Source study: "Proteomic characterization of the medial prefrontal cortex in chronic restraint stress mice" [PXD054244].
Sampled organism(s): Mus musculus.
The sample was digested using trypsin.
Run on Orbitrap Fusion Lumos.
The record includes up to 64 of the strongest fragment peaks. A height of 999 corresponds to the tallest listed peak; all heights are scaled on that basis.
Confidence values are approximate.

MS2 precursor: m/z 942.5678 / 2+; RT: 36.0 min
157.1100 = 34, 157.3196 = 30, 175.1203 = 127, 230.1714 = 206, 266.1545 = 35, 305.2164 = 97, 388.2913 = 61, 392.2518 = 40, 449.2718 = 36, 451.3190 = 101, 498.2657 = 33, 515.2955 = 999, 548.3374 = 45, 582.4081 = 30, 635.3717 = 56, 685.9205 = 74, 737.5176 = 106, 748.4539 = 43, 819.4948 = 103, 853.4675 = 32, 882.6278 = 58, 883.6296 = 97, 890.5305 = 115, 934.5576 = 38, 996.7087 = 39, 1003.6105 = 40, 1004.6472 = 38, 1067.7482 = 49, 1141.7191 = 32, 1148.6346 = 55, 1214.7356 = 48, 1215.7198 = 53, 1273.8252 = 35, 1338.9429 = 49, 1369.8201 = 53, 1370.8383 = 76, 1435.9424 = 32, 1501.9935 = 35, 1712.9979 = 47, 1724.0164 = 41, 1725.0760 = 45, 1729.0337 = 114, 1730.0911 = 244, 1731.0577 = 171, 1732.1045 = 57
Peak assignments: 175.12 [y(1)], 515.30 [y(5)], 737.52 [b(1)], 1141.72 [b(5)], 1369.82 [b(7)], 157.11 [y(1)-H2O], 498.27 [y(5)-NH3], 305.22 [tag ion]
Candidate: [+304.2071]-K[+304.2071]YGLALDPVSGR
Chance of being right: 0.90
Other possibilities: -
Formula: C73[13C]14H144N18[15N]4O23; Calculated monoisotopic mass: 1883.1126 Da; Mass error: +4.5 ppm; Share of listed intensity explained: 37%; Bond coverage: 4 of 11; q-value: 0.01; Protein: Protein bassoon (Bsn, O88737); Taxon: Mus musculus